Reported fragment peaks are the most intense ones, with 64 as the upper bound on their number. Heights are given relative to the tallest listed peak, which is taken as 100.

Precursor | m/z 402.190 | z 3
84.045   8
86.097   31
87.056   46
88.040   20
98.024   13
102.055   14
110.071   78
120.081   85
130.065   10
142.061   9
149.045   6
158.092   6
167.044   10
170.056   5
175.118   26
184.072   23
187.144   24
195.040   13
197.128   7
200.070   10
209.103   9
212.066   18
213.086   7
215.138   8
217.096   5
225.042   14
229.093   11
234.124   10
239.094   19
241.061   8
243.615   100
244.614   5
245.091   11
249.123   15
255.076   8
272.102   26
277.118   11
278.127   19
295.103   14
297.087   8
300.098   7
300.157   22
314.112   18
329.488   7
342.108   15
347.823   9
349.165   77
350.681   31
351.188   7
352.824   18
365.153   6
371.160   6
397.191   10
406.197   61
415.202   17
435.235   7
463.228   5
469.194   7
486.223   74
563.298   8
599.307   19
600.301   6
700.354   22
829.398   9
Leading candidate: NNFETLHACR
Confidence: 99%
Not ruled out: none
Monoisotopic mass: 1203.5455 Da
What each peak is: 84.05 = imm(E-H2O), 86.10 = imm(L/I), 87.06 = a1, 102.06 = imm(E), 110.07 = imm(H), 120.08 = imm(F), 158.09 = y1-NH3, 175.12 = y1, 187.14 = internal TL-CO, 197.13 = internal TL-H2O, 209.10 = internal HA, 212.07 = b2-NH3, 215.14 = internal TL, 229.09 = b2, 243.62 = y4++, 249.12 = internal FE-CO, 277.12 = internal FE, 278.13 = y2, 300.16 = y5++, 349.17 = y3, 350.68 = y6++, 406.20 = y7-H2O++, 415.20 = y7++, 469.19 = y4-NH3, 486.22 = y4, 599.31 = y5, 700.35 = y6, 829.40 = y7

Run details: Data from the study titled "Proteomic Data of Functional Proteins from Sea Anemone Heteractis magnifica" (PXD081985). Conditions of this sample: organism: Heteractis magnifica; material: tentacle tissue. Digestion of the proteins employed trypsin. The peptide ions were fragmented by HCD; the mass spectrometer was Q Exactive.